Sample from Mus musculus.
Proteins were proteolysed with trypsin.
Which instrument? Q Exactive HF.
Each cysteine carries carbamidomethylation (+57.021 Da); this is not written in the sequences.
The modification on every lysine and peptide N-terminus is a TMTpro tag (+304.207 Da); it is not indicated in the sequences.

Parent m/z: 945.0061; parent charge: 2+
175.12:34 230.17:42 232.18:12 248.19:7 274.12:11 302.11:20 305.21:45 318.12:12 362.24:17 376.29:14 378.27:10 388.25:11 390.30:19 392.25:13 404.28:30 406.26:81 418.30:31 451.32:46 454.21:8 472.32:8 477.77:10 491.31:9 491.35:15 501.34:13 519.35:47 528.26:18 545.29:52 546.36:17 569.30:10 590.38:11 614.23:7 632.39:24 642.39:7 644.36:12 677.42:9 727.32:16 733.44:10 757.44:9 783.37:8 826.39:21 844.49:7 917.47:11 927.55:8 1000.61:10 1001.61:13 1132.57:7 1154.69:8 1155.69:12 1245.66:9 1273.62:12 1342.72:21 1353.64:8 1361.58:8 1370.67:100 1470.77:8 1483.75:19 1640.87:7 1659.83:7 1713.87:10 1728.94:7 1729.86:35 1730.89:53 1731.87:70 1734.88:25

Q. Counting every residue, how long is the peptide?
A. 14 residues.

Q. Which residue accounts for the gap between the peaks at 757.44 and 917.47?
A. Observed difference: 160.03. Matching residue: cysteine (C) with carbamidomethylation. Residue mass: 160.03.

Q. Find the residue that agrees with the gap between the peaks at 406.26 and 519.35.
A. The difference is 113.09, which corresponds to leucine or isoleucine (L/I), residue mass 113.08.

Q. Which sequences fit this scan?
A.
1. TLPGGNQCIVPICR: 99%

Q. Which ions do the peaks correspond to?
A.
ion	m/z
y1	175.12
intact tag	305.21
y2-NH3	318.12
a1	378.27
b1	406.26
internal PGGNQ	454.21
a2	491.35
b2-H2O	501.34
b2	519.35
y4-NH3	528.26
y4	545.29
internal PGGNQC	614.23
y5	644.36
y6	757.44
b6	844.49
y7	917.47
b8	1132.57
b9	1245.66
y11	1273.62
y12-NH3	1353.64
y12	1370.67
y13	1483.75

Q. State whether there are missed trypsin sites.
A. No.

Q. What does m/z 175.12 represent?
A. m/z 175.12, ion y1, the last residue (R), charge 1+.